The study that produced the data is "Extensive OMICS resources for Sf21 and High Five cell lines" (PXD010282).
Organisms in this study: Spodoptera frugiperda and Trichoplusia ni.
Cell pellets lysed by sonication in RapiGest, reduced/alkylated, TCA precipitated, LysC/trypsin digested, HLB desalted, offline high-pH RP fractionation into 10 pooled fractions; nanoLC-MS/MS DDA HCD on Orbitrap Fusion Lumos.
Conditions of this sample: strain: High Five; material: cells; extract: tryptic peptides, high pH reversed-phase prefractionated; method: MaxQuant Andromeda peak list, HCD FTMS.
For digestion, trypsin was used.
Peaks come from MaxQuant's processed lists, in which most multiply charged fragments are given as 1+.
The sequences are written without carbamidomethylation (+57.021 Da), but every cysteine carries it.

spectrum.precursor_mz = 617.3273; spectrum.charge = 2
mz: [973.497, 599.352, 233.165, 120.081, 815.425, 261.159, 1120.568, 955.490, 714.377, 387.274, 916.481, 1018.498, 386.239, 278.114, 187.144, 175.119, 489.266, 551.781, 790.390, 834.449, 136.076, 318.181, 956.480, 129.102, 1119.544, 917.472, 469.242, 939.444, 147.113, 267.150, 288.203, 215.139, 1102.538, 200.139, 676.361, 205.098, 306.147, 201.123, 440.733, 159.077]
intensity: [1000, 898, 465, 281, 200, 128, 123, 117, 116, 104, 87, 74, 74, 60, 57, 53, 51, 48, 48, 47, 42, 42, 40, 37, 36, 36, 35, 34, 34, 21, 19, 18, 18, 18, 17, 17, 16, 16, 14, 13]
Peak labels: imm(F) (120.081), internal-GT (159.077), y1 (175.119), internal-FG (205.098), a2 (233.165), b2 (261.159), internal-FGT (306.147), b3 (318.181), y3 (387.274), y10-H2O++ (551.781), y5 (599.352), y6 (714.377), y7 (815.425), y8 (916.481), y9-H2O (955.490), y9-NH3 (956.480), y9 (973.497), y10-H2O (1102.538), y10 (1120.568)
Ranked matches: {"LFGTTDPDIVR": 0.99}
Modified residues: none
Elemental formula: C55H88N14O18
Calculated monoisotopic mass: 1232.6401 Da
Backbone bonds with an ion: 8 of 10
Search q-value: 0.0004
Precursor neutral mass: 1232.640 Da
Order not fixed by the main ion series: P7-D8, I9-V10